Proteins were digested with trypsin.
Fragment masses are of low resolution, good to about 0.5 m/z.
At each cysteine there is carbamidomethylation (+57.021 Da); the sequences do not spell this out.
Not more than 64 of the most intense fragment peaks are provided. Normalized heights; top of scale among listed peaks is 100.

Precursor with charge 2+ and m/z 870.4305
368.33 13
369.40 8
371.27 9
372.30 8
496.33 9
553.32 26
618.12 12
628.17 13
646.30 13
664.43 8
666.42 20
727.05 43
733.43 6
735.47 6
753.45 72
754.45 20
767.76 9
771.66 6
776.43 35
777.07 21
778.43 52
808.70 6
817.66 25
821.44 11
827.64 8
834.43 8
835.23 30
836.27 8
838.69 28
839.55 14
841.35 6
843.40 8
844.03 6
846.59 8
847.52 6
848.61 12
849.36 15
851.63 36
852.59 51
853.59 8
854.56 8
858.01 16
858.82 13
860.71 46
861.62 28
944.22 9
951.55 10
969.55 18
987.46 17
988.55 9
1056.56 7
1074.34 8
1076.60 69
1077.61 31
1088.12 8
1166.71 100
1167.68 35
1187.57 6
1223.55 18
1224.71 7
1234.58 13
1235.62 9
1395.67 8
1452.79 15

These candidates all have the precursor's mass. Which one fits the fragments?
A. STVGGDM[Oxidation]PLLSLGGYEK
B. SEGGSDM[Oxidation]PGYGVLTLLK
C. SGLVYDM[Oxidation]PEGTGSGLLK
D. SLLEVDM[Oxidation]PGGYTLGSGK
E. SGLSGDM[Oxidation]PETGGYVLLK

STVGGDM[Oxidation]PLLSLGGYEK, labeled A.

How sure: 99%
Explained peaks: {"496.33": "y4", "553.32": "y5 +G", "666.42": "y6 +L", "753.45": "y7 +S", "1076.60": "y10 +PLL", "1223.55": "y11 +M[Oxidation]", "1395.67": "y13 +GD", "1452.79": "y14 +G", "727.05": "y14^2", "776.43": "y15^2 +V", "664.43": "b7", "987.46": "b10 +PLL", "1187.57": "b12 +SL", "735.47": "y7-H2O", "646.30": "b7-H2O", "969.55": "b10-H2O", "1056.56": "b11-H2O", "733.43": "a8", "754.45": "y7+i", "988.55": "b10+i", "1077.61": "y10+i", "1224.71": "y11+i"}